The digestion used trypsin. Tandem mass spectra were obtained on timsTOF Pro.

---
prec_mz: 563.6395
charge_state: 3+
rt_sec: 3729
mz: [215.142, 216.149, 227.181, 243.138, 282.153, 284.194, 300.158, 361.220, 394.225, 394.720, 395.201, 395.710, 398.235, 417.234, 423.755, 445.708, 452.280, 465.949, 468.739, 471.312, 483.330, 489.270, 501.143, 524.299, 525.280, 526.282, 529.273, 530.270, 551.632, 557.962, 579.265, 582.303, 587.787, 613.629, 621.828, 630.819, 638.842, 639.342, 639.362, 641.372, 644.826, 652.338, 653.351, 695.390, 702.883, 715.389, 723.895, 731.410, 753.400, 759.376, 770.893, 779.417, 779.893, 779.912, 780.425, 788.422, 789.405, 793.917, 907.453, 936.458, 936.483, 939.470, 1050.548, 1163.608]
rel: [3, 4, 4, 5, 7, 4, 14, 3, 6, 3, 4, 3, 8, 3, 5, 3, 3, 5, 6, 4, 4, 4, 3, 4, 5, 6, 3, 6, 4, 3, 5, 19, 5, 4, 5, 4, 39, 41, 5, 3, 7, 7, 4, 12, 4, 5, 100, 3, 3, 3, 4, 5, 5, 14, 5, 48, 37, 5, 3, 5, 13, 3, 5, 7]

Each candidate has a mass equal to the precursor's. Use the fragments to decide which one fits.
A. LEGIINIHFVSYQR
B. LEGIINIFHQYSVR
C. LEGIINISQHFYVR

LEGIINIFHQYSVR, listed as B. The counts of b and y ions that match are 12 for A, 15 for B and 11 for C.

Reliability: 0.99
What each peak is:
a(2)	215.142
b(2)	243.138
b(3)	300.158
y(3)	361.220
y(6)^2+	395.201
y(7)^2+	468.739
y(8)^2+	525.280
internal IFHQ	526.282
precursor-NH3^3+	557.962
y(9)^2+	582.303
y(10)^2+	638.842
y(10)^2+ isotope	639.342
y(5)	652.338
y(11)^2+	695.390
y(12)-NH3^2+	715.389
y(12)^2+	723.895
y(13)-H2O^2+	779.417
y(13)-NH3^2+	779.912
y(13)^2+	788.422
y(6)	789.405
y(7)	936.458
y(9)	1163.608